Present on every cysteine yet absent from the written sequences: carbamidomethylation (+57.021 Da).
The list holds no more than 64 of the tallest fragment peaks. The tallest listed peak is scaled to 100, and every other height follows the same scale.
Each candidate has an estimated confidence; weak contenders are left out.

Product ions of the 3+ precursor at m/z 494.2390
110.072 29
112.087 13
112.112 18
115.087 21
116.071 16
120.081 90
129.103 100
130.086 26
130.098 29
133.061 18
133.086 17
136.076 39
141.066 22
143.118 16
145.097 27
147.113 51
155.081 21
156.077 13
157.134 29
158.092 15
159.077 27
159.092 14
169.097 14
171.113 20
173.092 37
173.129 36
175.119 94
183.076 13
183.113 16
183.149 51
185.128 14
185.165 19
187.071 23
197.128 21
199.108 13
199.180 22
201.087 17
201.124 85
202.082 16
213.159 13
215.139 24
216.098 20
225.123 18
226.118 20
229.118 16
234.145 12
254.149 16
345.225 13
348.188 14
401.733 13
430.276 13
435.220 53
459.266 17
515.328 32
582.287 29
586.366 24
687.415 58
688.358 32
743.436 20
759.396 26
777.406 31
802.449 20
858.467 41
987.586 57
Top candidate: TANGLAADANFSNSK
Probability: 0.90
Could also be: none
Modifications: none; Elemental formula: C61H97N19O24; Calculated monoisotopic mass: 1479.6954 Da; Precursor mass error: -0.1 ppm; Bond coverage: 6 of 14; Order not shown by the fragments: T1-A2, N3-N10
Marked peaks:
120.081  imm(F)
129.103  y1-H2O
130.086  y1-NH3
145.097  a2
147.113  y1
155.081  b2-H2O
173.092  b2
234.145  y2
348.188  y3
435.220  y4
582.287  y5

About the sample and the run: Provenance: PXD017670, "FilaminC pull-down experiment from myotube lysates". The study's record names Homo sapiens and Mus musculus. The sample: strain: C2 myotubes; material: myotube lysate pull-down eluate (gel band). Protease for the digest: trypsin. Source instrument: Q Exactive. Charge deconvolution was applied to those fragments whose charge was readable.